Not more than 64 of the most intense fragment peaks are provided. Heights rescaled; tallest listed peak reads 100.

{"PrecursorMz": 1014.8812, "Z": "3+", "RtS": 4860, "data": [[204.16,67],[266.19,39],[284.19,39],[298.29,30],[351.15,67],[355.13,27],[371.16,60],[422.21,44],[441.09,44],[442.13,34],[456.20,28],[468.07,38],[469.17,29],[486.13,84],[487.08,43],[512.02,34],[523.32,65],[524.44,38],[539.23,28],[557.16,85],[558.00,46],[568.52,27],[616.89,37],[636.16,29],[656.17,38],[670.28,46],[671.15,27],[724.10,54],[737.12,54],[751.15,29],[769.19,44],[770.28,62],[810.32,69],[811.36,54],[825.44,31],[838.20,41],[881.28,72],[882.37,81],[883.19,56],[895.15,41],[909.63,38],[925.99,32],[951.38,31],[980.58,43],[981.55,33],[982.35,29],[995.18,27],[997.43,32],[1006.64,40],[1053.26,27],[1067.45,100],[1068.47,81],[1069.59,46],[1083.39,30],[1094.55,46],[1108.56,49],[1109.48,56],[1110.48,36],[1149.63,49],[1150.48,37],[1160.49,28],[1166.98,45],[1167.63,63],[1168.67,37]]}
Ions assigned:
y2 +GK	204.16
y3 +F	351.15
y4 +A	422.21
y5 +T	523.32
y6 +L	636.16
y8 +SS	810.32
y9 +A	881.28
y10 +V	980.58
y11 +S	1067.45
y23(2+)	1109.48
b3 +LIG	284.19
b4 +A	355.13
b8	825.44
b10 +VA	995.18
b11 +I	1108.56
b18(2+)	882.37
b24(2+)	1160.49
a5	456.20
y10 iso1	981.55
y11 iso1	1068.47
Best match: LIGAEPDEVAIVPSVSDALVSVASSLTAFGK - very high
Modified residues: none
Precursor mass error: +1.5 ppm
Explained intensity: 36%
Bond coverage: 16 of 30
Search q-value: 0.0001
From protein: Uncharacterized aminotransferase YcbU (ycbU, P42253)
Location: 68-98
Organism: Bacillus subtilis
Residues whose order the peaks leave open: L1-G3, E5-E8, V9-A10, V12-A18, L19-V20, G30-K31

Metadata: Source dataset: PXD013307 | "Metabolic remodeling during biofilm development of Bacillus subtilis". The sample analysed here came from Bacillus subtilis subsp. subtilis NCIB 3610 = ATCC 6051 = DSM 10. For digestion, trypsin was used. The method of fragmentation was HCD. Fragment tolerance: 0.5 m/z.